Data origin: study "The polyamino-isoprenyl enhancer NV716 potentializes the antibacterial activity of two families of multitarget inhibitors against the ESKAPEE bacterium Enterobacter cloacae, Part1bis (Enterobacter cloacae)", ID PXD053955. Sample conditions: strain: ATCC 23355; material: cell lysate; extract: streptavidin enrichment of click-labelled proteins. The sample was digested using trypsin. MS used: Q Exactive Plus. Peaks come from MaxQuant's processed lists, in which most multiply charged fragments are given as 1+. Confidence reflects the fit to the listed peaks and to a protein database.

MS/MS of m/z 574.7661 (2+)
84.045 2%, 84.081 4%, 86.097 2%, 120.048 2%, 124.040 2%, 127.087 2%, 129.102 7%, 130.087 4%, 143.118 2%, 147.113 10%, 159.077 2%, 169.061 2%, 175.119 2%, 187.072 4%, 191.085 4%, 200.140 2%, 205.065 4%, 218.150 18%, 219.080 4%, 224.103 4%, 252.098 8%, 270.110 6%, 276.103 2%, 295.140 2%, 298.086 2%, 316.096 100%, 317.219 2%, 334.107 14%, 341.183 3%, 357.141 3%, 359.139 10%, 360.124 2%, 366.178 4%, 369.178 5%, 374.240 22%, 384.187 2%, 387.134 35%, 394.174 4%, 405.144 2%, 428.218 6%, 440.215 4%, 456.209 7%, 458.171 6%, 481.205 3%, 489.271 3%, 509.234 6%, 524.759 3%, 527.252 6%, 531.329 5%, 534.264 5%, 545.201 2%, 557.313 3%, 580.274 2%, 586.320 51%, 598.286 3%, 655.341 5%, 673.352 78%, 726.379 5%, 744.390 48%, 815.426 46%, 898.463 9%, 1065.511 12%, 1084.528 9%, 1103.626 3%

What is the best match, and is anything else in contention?
EGM[+15.9949]AASPDGVAK
Reliability: very strong, 99%
Alternative assignments: none

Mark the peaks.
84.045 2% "immonium E-H2O", 84.081 4% "immonium K-NH3", 86.097 2% "?", 120.048 2% "?", 124.040 2% "?", 127.087 2% "?", 129.102 7% "y1-H2O+", 130.087 4% "y1-NH3+", 143.118 2% "?", 147.113 10% "y1+", 159.077 2% "a2+", 169.061 2% "b2-H2O+", 175.119 2% "?", 187.072 4% "b2+", 191.085 4% "internal M[+15.9949]A-CO", 200.140 2% "y2-H2O+", 205.065 4% "internal GM[+15.9949]", 218.150 18% "y2+", 219.080 4% "internal M[+15.9949]A", 224.103 4% "?", 252.098 8% "?", 270.110 6% "b3-CH4SO+", 276.103 2% "internal GM[+15.9949]A", 295.140 2% "?", 298.086 2% "?", 316.096 100% "b3-H2O+", 317.219 2% "y3+", 334.107 14% "b3+", 341.183 3% "?", 357.141 3% "internal SPDG", 359.139 10% "?", 360.124 2% "?", 366.178 4% "?", 369.178 5% "internal PDGV", 374.240 22% "y4+", 384.187 2% "?", 387.134 35% "b4-H2O+", 394.174 4% "?", 405.144 2% "b4+", 428.218 6% "?", 440.215 4% "internal PDGVA", 456.209 7% "?", 458.171 6% "b5-H2O+", 481.205 3% "?", 489.271 3% "y5+", 509.234 6% "?", 524.759 3% "?", 527.252 6% "?", 531.329 5% "?", 534.264 5% "?", 545.201 2% "b6-H2O+", 557.313 3% "?", 580.274 2% "?", 586.320 51% "y6+", 598.286 3% "?", 655.341 5% "y7-H2O+", 673.352 78% "y7+", 726.379 5% "y8-H2O+", 744.390 48% "y8+", 815.426 46% "y9+", 898.463 9% "y10-CH4SO+", 1065.511 12% "?", 1084.528 9% "?", 1103.626 3% "?"

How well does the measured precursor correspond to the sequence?
Theoretical m/z = 574.7662, thus error = -0.3 ppm.

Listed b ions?
b2, b3 and b4.

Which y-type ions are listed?
y1, y2, y3, y4, y5, y6, y7, y8 and y9.

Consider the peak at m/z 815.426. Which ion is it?
m/z 815.426 represents y9+, namely the last 9 residues (AASPDGVAK), charge 1+.